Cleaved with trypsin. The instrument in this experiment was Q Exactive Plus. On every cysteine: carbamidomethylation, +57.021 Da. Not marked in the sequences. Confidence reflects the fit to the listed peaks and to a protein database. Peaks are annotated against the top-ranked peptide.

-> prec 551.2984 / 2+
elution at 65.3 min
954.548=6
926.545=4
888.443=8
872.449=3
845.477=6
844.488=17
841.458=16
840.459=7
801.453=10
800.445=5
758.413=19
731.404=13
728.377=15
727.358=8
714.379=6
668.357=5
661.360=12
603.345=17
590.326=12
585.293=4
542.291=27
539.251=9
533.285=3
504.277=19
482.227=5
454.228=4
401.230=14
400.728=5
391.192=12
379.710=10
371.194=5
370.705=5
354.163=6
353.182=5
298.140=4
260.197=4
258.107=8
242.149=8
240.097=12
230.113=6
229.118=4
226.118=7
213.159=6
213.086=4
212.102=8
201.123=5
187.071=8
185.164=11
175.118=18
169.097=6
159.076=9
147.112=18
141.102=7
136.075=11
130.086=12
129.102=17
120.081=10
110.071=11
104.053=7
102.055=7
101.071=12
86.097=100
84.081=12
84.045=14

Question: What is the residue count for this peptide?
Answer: Its length is 9 residues.

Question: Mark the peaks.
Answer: y1+ +R at 175.12 | y3+ +SE at 391.19 | y4+ +L at 504.28 | y5+ +V at 603.35 | y6+ +Q at 731.40 | y7+ +L at 844.49 | b2+ +QE at 258.11 | b3+ +L at 371.19 | y6-NH3+ at 714.38 | b2-H2O+ at 240.10 | b3-H2O+ at 353.18 | b3-NH3+ at 354.16 | b4-NH3+ at 482.23 | a1+ at 101.07 | a2+ at 230.11 | prec-H2O++ at 542.29 | internal VL-CO at 185.16 | internal LS at 201.12 | internal VL at 213.16 | internal LQ at 242.15 | immonium E-H2O at 84.05 | immonium L/I at 86.10 | immonium E at 102.06

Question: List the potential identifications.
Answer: QELQVLSER
Confidence: 99%
Could also be: none close

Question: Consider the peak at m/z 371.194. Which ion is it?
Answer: Ion: b3+. m/z: 371.194. Corresponds to the first 3 residues (QEL), charge 1+.